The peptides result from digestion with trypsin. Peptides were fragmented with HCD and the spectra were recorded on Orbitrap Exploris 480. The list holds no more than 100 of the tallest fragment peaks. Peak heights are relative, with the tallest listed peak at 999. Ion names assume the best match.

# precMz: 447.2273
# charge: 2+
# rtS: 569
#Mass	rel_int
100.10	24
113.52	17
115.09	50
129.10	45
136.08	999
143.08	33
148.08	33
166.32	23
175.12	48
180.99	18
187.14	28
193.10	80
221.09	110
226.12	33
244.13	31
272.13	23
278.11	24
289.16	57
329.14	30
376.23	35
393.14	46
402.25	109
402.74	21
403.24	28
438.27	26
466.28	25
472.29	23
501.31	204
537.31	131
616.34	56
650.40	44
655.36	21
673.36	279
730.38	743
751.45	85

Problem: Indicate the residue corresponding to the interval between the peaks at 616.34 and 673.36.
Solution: The peaks are 57.02 apart, matching glycine (G) with residue mass 57.02.

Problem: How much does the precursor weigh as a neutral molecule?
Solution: Result 892.440 Da; calc: (m/z − 1.00728) × 2.

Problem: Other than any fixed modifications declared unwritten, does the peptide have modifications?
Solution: Nope.

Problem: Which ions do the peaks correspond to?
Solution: 136.08 Imm-Y; 730.38 y7; 673.36 y6; 501.31 y4; 221.09 b2; 402.25 y3; 193.10 a2; 289.16 y2; 616.34 y5; 175.12 y1; 393.14 b4; 329.14 int. GGDV; 278.11 b3; 272.13 y2-NH3

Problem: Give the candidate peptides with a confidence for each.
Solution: YGGDVINR
Posterior probability: 99%

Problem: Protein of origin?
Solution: DUF4445 domain-containing protein (CPZ25_018680, A0A4P9CCF3), residues 251 to 258.

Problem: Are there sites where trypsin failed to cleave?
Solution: No.

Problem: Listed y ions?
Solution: y1, y2, y3, y4, y5, y6 and y7.